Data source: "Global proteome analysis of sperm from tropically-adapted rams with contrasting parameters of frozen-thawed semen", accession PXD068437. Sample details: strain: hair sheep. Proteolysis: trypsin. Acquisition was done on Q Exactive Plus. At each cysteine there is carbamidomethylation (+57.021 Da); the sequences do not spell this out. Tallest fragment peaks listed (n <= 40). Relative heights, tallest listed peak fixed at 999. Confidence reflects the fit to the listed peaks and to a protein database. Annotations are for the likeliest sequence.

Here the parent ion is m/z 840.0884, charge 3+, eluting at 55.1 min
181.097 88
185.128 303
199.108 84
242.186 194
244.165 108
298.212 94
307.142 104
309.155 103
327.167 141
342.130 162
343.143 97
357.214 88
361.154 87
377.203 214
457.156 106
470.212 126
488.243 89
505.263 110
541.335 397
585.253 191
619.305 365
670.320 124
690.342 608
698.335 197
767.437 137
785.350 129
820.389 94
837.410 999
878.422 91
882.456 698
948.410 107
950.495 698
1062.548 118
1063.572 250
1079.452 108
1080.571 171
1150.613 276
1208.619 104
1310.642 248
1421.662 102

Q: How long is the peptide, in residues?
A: The peptide is 22 residues long.

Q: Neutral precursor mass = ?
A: Subtract 1.00728 from the m/z and multiply the result by 3: 2517.243 Da.

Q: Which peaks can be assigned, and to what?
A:
| m/z | ion |
|---|---|
| 377.203 | y3+ +TEK |
| 505.263 | y4+ +Q |
| 619.305 | y5+ +N |
| 690.342 | y6+ +A |
| 837.410 | y7+ +F |
| 950.495 | y8+ +L |
| 1063.572 | y9+ +L |
| 1150.613 | y10+ +S |
| 1310.642 | y11+ +C |
| 185.128 | b2+ +AI |
| 298.212 | b3+ +L |
| 541.335 | b5+ +KD |
| 767.437 | b7+ +PE |
| 882.456 | b8+ +D |
| 1208.619 | b11+ +PTQ |
| 820.389 | y7-NH3+ |
| 1421.662 | y12-NH3+ |
| 1062.548 | b10-H2O+ |
| 181.097 | internal-PT-H2O |
| 199.108 | internal-PT |
| 242.186 | internal-LK |
| 309.155 | internal-PTQ-H2O |
| 327.167 | internal-PTQ |
| 342.130 | internal-DPE |
| 343.143 | internal-CSL-H2O |
| 357.214 | internal-LKD |
| 361.154 | internal-CSL |
| 457.156 | internal-DPED |

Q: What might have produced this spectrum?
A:
* AILKDPEDPTQCSLLFANQTEK (confidence 99%)